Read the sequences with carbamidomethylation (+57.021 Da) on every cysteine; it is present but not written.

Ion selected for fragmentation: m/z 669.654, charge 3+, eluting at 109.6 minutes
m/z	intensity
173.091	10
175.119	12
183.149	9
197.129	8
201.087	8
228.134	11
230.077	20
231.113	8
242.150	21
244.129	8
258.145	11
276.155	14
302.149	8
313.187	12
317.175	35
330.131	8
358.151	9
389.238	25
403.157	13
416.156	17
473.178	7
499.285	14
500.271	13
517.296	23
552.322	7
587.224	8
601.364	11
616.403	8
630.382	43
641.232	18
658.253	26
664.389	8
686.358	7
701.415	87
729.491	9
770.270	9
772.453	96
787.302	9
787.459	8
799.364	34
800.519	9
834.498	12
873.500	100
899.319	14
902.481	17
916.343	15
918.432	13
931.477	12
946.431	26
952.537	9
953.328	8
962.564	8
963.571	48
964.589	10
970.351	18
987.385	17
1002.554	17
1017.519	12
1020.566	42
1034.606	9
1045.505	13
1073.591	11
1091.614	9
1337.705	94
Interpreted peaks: {"173.091": "int TA", "201.087": "int AE", "230.077": "b2", "242.150": "int LQ", "244.129": "int TAA", "258.145": "y2-H2O", "276.155": "y2", "313.187": "int ALQ", "330.131": "int AEE", "358.151": "int WGN", "389.238": "y3", "416.156": "b3", "473.178": "b4", "499.285": "y4-H2O", "500.271": "y4-NH3", "517.296": "y4", "587.224": "b5", "630.382": "y5", "641.232": "b6-NH3", "658.253": "b6", "701.415": "y6", "770.270": "b7-NH3", "772.453": "y7", "787.302": "b7", "873.500": "y8", "899.319": "b8-NH3", "916.343": "b8", "970.351": "b9-NH3", "987.385": "b9", "1002.554": "y9-H2O", "1020.566": "y9", "1073.591": "y10-H2O", "1091.614": "y10"}
Candidates:
1) NDWGNAEEAFTAALQLEK: almost certain
Modified residues: none
Explained intensity: 61%
Neutral mass: 2005.940 Da

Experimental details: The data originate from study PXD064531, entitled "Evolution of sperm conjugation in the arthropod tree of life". Sample conditions: organism: Cuerna striata; material: spermatostyles (pooled from several males); extract: SDS-PAGE gel slice, in-gel tryptic digest; fraction: gel slice 4. The protein sample was treated with trypsin for digestion. Data acquired on Orbitrap Fusion Lumos.